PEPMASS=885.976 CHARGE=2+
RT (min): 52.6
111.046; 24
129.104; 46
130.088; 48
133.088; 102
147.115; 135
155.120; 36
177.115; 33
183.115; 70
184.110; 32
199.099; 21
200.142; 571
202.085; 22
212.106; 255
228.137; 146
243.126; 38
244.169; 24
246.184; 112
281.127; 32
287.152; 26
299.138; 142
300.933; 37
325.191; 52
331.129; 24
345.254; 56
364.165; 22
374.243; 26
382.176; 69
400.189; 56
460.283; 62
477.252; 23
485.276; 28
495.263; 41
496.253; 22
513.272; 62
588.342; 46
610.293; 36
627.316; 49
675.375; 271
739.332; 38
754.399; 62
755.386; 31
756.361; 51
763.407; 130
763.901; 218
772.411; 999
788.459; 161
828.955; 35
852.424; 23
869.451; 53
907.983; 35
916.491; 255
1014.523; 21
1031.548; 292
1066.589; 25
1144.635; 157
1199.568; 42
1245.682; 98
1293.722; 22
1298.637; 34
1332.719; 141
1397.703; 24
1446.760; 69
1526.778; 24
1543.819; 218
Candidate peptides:
1. NLPNSTLNEISQDVVK, confident
Share of listed intensity explained: 78%; Cleavages seen: 14 of 15; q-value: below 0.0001; Species: Leuconostoc gasicomitatum; Neutral mass: 1769.937 Da
Fragment assignments:
129.10: y1-H2O+
130.09: y1-NH3+
147.12: y1+
184.11: internal PN-CO
200.14: a2+
202.09: internal NS
212.11: internal PN
228.14: b2+
246.18: y2+
281.13: internal PNS-H2O
299.14: internal PNS
325.19: b3+
331.13: internal SQD
345.25: y3+
400.19: internal PNST
460.28: y4+
513.27: internal PNSTL
588.34: y5+
610.29: b6-NH3+
627.32: b6+
675.38: y6+
763.41: y14-H2O++
763.90: y14-NH3++
772.41: y14++
788.46: y7+
828.96: y15++
1014.52: y9-NH3+
1031.55: y9+
1144.64: y10+
1245.68: y11+
1332.72: y12+
1446.76: y13+
1526.78: y14-NH3+
1543.82: y14+

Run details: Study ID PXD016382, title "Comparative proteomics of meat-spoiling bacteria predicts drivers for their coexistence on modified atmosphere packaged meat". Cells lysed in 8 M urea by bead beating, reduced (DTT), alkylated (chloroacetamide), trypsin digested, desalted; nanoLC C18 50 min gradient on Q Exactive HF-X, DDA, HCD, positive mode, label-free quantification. For digestion, trypsin was used. Setup: Q Exactive HF-X, HCD.